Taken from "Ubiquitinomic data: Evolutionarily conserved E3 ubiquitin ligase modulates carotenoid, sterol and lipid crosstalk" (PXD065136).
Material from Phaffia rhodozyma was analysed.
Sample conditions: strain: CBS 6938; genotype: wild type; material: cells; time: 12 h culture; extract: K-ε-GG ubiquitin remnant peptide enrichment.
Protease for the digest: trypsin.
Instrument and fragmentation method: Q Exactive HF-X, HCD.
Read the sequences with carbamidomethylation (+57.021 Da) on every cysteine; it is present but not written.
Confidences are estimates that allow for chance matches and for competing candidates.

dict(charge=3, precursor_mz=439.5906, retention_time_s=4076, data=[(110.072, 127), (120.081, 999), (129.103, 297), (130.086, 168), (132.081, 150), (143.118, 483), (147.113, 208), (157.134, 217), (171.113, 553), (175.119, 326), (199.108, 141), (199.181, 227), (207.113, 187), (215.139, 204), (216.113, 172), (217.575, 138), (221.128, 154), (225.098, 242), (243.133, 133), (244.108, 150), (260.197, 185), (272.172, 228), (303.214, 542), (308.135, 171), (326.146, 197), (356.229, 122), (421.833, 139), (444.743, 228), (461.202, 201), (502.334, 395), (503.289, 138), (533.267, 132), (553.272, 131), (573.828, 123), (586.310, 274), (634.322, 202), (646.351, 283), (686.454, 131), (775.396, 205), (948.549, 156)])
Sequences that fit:
- VAPTFDALK[GG]LK (very strong, 99%)
Molecular formula: C61H101N15O17
Error: -0.0 ppm
Intensity explained: 41%
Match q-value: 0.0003
Protein's organism: Phaffia rhodozyma
Observed mass: 1315.750 Da
Residues whose order the peaks leave open: V1-A2, P3-T4, F5-D6, A7-L8
Fragment assignments: 120.08 immonium F, 129.10 y1-H2O, 130.09 y1-NH3, 143.12 a2, 147.11 y1, 171.11 b2, 260.20 y2, 461.20 int. PTFD, 502.33 y3, 573.83 y9++, 686.45 y5, 948.55 y7
Further peaks fit a co-eluting peptide: SHTVQQALLELDDKR/4 at m/z 438.99, with 175.12 y1, 225.10 b2, 303.21 y2, 326.15 b3, 533.27 y4, 553.27 b5, 646.35 y5, 775.40 y6